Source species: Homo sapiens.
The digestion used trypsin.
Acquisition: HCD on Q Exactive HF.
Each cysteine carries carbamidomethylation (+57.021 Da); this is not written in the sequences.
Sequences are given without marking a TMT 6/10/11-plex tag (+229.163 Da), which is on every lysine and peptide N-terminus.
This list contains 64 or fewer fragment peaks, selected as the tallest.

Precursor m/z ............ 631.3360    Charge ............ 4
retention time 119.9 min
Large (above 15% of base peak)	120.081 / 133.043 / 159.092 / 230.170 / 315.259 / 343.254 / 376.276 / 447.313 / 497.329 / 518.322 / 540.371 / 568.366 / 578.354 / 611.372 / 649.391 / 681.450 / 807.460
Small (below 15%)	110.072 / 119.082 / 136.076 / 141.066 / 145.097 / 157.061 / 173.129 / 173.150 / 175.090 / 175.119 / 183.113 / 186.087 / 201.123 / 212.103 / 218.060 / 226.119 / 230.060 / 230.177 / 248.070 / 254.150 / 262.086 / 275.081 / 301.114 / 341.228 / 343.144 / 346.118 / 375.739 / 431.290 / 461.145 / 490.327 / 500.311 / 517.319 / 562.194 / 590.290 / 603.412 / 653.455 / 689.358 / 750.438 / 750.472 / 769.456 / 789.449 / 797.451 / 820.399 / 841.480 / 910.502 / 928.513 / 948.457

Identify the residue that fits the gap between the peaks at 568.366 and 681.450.
The observed gap, 113.084, agrees with the residue mass of leucine or isoleucine (L/I), 113.084.

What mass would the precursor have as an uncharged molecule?
Take the m/z, subtract 1.00728, multiply what remains by 4, and you get 2521.315 Da.

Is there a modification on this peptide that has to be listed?
No.

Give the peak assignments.
  133.043 imm C(cam)
  173.129 int(SL-CO)
  183.113 int(SL-H2O)
  186.087 int(GGA)
  201.123 int(SL)
  218.060 int(CG)
  226.119 int(PGA)
  230.060 int(CS-H2O)
  230.170 whole tag
  248.070 int(CS)
  262.086 int(TC)
  275.081 int(CGG)
  301.114 int(GGAD)
  315.259 a(1)
  343.254 b(1)
  346.118 int(CGGA)
  376.276 y(1)
  447.313 y(2)
  497.329 b(3)
  540.371 a(4)
  568.366 b(4)
  578.354 y(3)
  649.391 y(4)
  653.455 a(5)
  681.450 b(5)
  750.438 y(5)
  789.449 y(6)-H2O
  807.460 y(6)
  841.480 b(6)
  910.502 b(7)-H2O
  928.513 b(7)

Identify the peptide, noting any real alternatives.
1. LPGAICSLTCGGADIGTAMAK: 0.99
Likely interfering peptide: IPGNWFQMVSAQER (3+, m/z 631.33): y(1) 175.119, y(5) 590.290, b(4) 611.372, y(6) 689.358, b(5) 797.451, y(7) 820.399, y(8) 948.457